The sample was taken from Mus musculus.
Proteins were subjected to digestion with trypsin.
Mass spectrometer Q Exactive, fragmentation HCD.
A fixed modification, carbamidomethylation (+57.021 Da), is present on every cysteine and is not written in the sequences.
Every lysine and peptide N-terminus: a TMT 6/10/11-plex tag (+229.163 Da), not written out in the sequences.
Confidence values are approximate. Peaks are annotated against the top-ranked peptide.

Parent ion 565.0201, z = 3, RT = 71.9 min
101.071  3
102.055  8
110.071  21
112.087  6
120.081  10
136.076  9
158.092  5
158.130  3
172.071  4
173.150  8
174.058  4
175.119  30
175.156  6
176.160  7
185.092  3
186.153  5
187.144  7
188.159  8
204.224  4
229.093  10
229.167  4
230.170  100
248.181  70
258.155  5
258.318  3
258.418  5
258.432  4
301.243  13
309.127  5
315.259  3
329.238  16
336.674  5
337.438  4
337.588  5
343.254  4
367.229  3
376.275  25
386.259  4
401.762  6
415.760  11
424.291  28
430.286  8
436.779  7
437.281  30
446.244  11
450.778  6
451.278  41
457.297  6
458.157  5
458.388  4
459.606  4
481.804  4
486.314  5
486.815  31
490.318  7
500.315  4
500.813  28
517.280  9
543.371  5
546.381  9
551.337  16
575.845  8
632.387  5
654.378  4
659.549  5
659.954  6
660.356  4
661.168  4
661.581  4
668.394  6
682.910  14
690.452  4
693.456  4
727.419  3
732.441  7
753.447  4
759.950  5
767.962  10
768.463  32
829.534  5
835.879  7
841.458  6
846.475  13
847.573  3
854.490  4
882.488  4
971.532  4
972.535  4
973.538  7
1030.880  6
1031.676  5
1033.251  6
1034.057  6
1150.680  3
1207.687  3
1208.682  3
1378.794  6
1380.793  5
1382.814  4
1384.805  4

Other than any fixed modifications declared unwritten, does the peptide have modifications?
No.

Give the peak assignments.
y1 at 376.28, y2 at 490.32, y3 at 847.57, y3 2+ at 424.29, y4 2+ at 481.80, y6 at 1150.68, y6 2+ at 575.85, y7 2+ at 632.39, y8 2+ at 682.91, b1 at 329.24, b2 at 430.29, b3 at 543.37, b6 at 846.48, a1 at 301.24, whole tag at 230.17

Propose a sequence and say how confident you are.
VTLSTDKNK (prob. 0.99)